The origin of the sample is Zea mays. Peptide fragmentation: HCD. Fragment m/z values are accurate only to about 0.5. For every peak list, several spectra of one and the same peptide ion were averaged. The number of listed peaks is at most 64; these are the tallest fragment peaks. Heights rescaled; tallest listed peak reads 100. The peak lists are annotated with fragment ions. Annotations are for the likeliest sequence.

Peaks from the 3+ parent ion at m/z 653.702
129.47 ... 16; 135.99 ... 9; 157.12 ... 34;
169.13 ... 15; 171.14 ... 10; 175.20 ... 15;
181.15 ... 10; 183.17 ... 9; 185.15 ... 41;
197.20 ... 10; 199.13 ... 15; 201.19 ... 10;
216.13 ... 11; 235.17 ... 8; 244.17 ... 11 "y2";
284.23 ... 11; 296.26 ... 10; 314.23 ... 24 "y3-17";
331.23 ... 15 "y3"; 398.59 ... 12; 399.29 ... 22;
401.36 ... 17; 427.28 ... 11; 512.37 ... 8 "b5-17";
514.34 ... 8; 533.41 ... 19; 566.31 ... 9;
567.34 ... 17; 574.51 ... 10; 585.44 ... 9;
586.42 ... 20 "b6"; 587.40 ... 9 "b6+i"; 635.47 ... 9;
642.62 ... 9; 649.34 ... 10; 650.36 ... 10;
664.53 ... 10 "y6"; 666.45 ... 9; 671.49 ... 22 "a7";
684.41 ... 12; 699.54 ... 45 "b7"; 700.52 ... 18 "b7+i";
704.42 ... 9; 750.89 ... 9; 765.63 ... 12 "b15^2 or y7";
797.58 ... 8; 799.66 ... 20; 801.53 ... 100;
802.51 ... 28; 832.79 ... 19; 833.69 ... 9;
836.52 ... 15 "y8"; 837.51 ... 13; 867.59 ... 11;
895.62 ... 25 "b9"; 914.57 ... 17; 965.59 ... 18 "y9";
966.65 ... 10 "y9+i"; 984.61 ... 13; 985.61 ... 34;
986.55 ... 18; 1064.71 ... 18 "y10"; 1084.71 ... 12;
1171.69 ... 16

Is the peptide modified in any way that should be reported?
Modifications to report: none.

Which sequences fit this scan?
* RLATSGLPVVEATSFVSPK	99%